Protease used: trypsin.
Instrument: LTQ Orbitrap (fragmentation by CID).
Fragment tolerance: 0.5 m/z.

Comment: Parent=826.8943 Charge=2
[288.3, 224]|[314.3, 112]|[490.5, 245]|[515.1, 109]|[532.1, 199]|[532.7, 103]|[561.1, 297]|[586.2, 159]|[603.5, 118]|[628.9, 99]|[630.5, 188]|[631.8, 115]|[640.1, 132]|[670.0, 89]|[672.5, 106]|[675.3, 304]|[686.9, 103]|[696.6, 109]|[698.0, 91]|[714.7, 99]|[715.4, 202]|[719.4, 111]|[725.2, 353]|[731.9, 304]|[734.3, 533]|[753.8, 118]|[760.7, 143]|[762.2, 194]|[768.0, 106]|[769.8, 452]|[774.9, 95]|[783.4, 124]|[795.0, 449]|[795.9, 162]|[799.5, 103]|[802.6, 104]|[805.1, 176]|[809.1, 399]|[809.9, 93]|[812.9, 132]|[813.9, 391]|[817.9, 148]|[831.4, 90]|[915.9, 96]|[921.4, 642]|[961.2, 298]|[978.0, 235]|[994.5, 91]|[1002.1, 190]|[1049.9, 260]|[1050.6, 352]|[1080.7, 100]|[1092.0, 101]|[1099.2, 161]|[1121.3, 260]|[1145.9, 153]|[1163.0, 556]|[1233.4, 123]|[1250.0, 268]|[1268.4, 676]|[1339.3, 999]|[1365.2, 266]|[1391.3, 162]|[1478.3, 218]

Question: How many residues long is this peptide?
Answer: The peptide has 15 residues.

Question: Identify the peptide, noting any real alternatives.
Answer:
#1 NAQAM(+15.99)AEVFNASDLR: 99%

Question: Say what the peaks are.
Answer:
y5 561.1
y6 675.3
y8 921.4
y9 1050.6
y10 1121.3
y11 1268.4
y12 1339.3
y13²⁺ 734.3
y14²⁺ 769.8
b5 532.1
b7 731.9
b13 1365.2
b14 1478.3
y7-NH3 805.1
b5-NH3 515.1
b6-NH3 586.2
b9-NH3 961.2
b12-NH3 1233.4
prec-H2O²⁺ 817.9

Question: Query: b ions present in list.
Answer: b5, b7, b13 and b14.